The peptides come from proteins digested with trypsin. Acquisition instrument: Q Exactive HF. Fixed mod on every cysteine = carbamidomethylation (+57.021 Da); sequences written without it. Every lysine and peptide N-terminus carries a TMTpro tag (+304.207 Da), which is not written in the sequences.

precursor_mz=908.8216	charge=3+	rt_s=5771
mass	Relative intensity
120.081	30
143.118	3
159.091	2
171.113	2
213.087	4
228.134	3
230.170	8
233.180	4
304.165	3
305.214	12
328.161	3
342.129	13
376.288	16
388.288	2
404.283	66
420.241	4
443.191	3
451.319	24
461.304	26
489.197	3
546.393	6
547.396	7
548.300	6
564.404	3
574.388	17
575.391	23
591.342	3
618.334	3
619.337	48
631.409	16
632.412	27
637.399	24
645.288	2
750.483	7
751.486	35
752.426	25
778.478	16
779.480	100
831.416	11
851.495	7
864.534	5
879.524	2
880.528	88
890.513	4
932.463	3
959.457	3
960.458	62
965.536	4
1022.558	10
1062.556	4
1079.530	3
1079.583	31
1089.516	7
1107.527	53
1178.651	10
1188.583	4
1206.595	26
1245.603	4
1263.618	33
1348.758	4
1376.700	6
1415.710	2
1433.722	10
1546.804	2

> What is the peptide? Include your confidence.
DQAPDEFVGLGLVGGNVDWK (almost certain)

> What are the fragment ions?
{"b6": 960.458, "b7": 1107.527, "b3": 619.337, "b9": 1263.618, "y7": 1079.583, "F immonium": 120.081, "b8": 1206.595, "y3": 752.426, "y2": 637.399, "y1": 451.319, "internal-PDE": 342.129, "intact tag": 305.214, "b5": 831.416, "y8": 1178.651, "y6": 1022.558, "b11": 1433.722, "y4": 851.495, "b7-H2O": 1089.516, "b10": 1376.700, "b2": 548.300, "y5": 965.536, "y10": 1348.758, "b8-H2O": 1188.583, "internal-PD": 213.087, "b9-H2O": 1245.603, "b1": 420.241, "y7-NH3": 1062.556, "internal-PDEF": 489.197, "internal-GLG": 228.134, "a6": 932.463, "internal-VGGN": 328.161, "internal-FVG": 304.165, "a3": 591.342, "a7": 1079.530, "internal-GL-CO": 143.118, "b11-H2O": 1415.710, "internal-GL": 171.113, "internal-PDEFVG": 645.288, "W immonium": 159.091, "b12": 1546.804}

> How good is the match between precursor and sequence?
By calculation the m/z is 908.8211, which means an error of +0.5 ppm.

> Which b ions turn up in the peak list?
b1, b2, b3, b5, b6, b7, b8, b9, b10, b11 and b12.

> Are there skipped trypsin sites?
No missed cleavages.

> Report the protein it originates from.
Brefeldin A-inhibited guanine nucleotide-exchange protein 1 (Arfgef1, D4A631), residues 1082 to 1101; number of other genes with the same peptide: 1.